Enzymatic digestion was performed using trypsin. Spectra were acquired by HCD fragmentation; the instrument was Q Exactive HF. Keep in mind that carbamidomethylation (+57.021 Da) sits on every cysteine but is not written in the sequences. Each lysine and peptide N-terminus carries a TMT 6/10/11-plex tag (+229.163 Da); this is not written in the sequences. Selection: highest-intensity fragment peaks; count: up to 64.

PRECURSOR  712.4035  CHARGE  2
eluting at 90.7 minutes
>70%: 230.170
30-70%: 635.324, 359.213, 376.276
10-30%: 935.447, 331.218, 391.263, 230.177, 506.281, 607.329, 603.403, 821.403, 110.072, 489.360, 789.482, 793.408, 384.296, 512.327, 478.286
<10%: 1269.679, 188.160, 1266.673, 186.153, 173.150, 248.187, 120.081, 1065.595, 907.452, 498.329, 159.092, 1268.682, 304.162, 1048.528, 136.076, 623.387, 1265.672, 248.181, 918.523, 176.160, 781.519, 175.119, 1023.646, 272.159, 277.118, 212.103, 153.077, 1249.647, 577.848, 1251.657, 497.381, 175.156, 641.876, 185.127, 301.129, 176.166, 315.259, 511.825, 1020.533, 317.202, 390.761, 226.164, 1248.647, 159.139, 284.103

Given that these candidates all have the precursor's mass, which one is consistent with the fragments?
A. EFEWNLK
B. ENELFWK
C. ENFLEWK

A, sequence EFEWNLK. Matching the b and y ions to the spectrum gives 12 for A, 4 for B and 4 for C.

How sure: confident
Ion assignments:
376.276	y(1)+
489.360	y(2)+
603.403	y(3)+
789.482	y(4)+
918.523	y(5)+
1065.595	y(6)+
359.213	b(1)+
506.281	b(2)+
635.324	b(3)+
821.403	b(4)+
935.447	b(5)+
1048.528	b(6)+
331.218	a(1)+
478.286	a(2)+
607.329	a(3)+
793.408	a(4)+
907.452	a(5)+
1020.533	a(6)+
277.118	internal FE
301.129	internal WN
120.081	imm. F
159.092	imm. W
230.170	cleaved tag